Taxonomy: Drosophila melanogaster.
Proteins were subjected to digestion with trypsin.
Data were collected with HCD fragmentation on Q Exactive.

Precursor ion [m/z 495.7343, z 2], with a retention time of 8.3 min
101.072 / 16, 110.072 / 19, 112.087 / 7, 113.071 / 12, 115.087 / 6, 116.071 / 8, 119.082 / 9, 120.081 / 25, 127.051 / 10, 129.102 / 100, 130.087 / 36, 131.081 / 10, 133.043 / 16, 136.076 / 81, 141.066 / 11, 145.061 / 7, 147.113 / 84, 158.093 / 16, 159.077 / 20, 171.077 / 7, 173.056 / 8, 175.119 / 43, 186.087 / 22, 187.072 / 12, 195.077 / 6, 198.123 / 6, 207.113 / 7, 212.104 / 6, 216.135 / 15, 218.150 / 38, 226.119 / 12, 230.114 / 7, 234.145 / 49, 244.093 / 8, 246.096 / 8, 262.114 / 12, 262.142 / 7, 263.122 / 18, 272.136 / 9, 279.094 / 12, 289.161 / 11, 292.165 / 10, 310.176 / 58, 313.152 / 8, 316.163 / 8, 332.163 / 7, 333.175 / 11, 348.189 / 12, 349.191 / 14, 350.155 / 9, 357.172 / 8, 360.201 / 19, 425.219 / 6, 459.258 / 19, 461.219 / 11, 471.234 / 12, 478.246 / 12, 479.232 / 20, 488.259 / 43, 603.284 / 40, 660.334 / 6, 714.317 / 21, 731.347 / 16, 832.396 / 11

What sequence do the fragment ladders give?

The precursor's neutral mass is 989.454 Da, given m/z 495.7343 and charge 2+.

y ladder (C-terminus first), start = water + proton (19.018):
y1 175.119: +156.101 = R
y2 289.161: +114.042 = N
y3 360.201: +71.040 = A
y4 488.259: +128.058 = Q
y5 603.284: +115.025 = D
y6 731.347: +128.063 = Q
y7 832.396: +101.049 = T
Going from the last y ion to the whole peptide (MH+): 158.07 = a gap that may be A + S, or G + T (this step gives no order)

What the steps support is {158.07}TQDQANR; they leave the rest open.

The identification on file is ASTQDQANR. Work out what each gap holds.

158.07: AS, 158.069 by calculation
Calculated mass 989.453 Da; observed 989.454 Da.

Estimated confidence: 99%
Fragment assignments:
y1 +R 175.119
y2 +N 289.161
y3 +A 360.201
y4 +Q 488.259
y5 +D 603.284
y6 +Q 731.347
y7 +T 832.396
b2 +AS 159.077
y1-NH3 158.093
y2-NH3 272.136
y4-NH3 471.234
y6-NH3 714.317
y6-H2O++ 357.172
b2-H2O 141.066
a2 131.081
Imm-Q 101.072
Imm-R-NH3 112.087